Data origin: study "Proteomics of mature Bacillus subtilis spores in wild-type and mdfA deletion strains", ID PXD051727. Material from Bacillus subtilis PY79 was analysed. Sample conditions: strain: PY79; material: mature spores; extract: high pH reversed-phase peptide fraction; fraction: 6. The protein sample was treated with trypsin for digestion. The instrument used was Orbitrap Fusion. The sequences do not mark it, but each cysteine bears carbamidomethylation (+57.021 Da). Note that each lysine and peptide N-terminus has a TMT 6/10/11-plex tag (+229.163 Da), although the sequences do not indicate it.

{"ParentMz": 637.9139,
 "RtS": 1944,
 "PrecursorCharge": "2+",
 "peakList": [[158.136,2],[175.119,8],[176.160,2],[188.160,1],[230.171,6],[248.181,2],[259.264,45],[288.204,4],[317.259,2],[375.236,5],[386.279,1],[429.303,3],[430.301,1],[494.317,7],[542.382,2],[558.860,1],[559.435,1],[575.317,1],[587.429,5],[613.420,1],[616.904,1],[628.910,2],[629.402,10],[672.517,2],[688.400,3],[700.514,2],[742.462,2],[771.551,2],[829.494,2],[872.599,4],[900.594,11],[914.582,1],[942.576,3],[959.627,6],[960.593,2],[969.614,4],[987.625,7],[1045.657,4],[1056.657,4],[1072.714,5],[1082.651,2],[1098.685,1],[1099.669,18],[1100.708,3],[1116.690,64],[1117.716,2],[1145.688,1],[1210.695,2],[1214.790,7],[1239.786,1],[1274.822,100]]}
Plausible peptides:
- KIAESIR	99%
Calculated monoisotopic mass: 1273.8124 Da | Precursor mass error: +0.7 ppm | Intensity explained: 52% | Bond coverage: 6 of 6 | From protein: scyllo-inositol 2-dehydrogenase (NADP(+)) IolW (iolW, O32223) | Protein's organism: Bacillus subtilis | Neutral mass: 1273.813 Da
Fragment assignments: 175.119 [y(1)] | 288.204 [y(2)] | 375.236 [y(3)] | 575.317 [y(5)] | 688.400 [y(6)] | 587.429 [b(1)] | 700.514 [b(2)] | 771.551 [b(3)] | 900.594 [b(4)] | 987.625 [b(5)] | 494.317 [b(5)^2+] | 1100.708 [b(6)] | 969.614 [b(5)-18] | 559.435 [a(1)] | 672.517 [a(2)] | 872.599 [a(4)] | 959.627 [a(5)] | 1072.714 [a(6)] | 628.910 [parent-18^2+] | 629.402 [parent-17^2+] | 1274.822 [parent] | 230.171 [cleaved tag]